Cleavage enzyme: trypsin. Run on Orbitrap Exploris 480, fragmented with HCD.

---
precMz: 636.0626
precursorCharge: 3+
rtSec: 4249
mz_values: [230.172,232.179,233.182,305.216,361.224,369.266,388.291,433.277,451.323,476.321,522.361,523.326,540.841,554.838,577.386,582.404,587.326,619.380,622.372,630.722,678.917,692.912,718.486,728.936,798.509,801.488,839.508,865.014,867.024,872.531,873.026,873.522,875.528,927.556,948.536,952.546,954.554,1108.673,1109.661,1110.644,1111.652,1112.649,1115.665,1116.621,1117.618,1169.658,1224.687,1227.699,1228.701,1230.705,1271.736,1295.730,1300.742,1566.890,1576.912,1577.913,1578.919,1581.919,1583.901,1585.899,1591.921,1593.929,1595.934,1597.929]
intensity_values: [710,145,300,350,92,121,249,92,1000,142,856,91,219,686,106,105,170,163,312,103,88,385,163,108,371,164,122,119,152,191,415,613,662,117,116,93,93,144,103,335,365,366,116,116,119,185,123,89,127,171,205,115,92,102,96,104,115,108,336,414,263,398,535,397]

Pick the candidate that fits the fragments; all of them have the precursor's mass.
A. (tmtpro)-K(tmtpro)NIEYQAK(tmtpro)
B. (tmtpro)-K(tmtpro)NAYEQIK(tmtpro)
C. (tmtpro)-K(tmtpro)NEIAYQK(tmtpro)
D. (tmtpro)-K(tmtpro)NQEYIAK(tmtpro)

Option D: (tmtpro)-K(tmtpro)NQEYIAK(tmtpro).

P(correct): 99%
Fragment matches:
m/z 305.216: tag ion
m/z 369.266: b1²⁺
m/z 451.323: y1
m/z 522.361: y2
m/z 554.838: b4²⁺
m/z 692.912: b6²⁺
m/z 798.509: y4
m/z 927.556: y5
m/z 1108.673: b4
m/z 1169.658: y7
m/z 1271.736: b5